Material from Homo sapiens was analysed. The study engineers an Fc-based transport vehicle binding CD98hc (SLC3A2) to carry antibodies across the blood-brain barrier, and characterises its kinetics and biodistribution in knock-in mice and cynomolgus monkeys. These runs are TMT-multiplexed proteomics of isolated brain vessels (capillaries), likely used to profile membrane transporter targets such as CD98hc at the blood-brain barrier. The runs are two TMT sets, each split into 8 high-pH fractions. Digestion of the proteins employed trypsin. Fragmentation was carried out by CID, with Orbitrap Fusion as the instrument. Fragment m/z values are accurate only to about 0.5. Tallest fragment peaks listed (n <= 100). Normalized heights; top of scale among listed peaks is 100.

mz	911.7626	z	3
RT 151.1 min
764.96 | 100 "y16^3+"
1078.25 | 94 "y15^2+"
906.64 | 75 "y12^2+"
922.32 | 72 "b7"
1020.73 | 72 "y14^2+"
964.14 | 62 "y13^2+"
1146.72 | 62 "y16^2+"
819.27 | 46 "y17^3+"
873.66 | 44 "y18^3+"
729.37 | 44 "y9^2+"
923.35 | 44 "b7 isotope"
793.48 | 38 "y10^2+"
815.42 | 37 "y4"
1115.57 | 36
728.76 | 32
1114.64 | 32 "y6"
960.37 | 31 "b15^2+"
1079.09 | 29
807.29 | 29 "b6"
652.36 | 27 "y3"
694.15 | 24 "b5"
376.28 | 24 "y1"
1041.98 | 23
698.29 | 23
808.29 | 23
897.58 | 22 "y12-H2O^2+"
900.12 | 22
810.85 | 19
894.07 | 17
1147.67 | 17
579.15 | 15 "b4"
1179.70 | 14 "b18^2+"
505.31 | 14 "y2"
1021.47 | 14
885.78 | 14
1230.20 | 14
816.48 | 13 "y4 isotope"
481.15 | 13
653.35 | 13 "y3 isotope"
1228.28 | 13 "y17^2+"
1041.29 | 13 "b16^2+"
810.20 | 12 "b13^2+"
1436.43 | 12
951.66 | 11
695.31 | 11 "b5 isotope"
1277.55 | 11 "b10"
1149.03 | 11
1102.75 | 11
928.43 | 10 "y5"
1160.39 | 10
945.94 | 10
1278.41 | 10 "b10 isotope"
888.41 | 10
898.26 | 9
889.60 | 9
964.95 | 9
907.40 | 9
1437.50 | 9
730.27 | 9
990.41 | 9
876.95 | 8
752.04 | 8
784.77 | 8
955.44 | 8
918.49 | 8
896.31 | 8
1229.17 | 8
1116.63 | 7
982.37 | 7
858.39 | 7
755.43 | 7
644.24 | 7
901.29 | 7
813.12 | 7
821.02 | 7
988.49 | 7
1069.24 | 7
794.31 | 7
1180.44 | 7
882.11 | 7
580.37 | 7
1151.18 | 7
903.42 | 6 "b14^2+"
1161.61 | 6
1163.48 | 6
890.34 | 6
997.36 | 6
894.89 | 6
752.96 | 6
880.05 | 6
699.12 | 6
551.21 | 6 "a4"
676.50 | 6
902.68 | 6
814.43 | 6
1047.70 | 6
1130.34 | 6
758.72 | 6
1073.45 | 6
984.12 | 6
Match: DYYHDLDPEEARDWLYFEK[TMT6plex]
Confidence in the match: confident
Modified residues: a TMT 6/10/11-plex tag on K19
Formula: C124[13C]4H174N27[15N]O39
Explained intensity: 62%
Bonds covered: 15 of 18
Source protein: Heat shock 70 kDa protein 12B (HSPA12B, Q96MM6)
Protein positions: 124-142
Protein's organism: Homo sapiens
Observed mass: 2732.266 Da